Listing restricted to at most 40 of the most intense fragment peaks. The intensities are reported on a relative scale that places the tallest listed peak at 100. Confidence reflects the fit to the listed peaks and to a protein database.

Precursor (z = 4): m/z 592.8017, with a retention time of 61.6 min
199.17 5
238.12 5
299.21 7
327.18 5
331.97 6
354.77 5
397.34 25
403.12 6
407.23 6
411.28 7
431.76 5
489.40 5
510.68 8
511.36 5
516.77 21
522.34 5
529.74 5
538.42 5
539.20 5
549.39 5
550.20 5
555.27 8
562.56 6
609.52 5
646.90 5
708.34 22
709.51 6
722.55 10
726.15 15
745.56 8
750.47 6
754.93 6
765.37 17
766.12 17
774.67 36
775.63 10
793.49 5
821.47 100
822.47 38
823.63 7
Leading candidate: AVGHLDDLPGTLSDLSDLHAH[Carbamidomethyl]K, unlikely, 20% or AVGHLDDLPGTLSDLSDLH[Carbamidomethyl]AHK, unlikely, 15% or anything else, likely, 65%
Peak assignments (best match): 549.39 y4 | 646.90 y11^2 | 726.15 y13^2 +GT | 774.67 y14^2 +P | 516.77 y14^3 | 708.34 b7 | 821.47 b8 +L | 765.37 y14-H2O^2 | 709.51 b7 13C | 822.47 b8 13C

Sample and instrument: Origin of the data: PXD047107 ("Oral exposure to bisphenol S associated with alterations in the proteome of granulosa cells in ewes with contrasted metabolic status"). Sample origin: Ovis aries. The study examines how chronic oral bisphenol S exposure (0 or 50 µg/kg/day) affects the granulosa cell proteome of ewes on restricted or well-fed diets, in a 2x2 design with 4 pooled biological replicates per group. The sample: strain: Ile-de-France; material: granulosa cells from preovulatory follicles; fraction: gel band 3. Proteins were cut into peptides with trypsin. Acquired on LTQ Orbitrap Velos. MS2 resolution: low (0.5 m/z tolerance).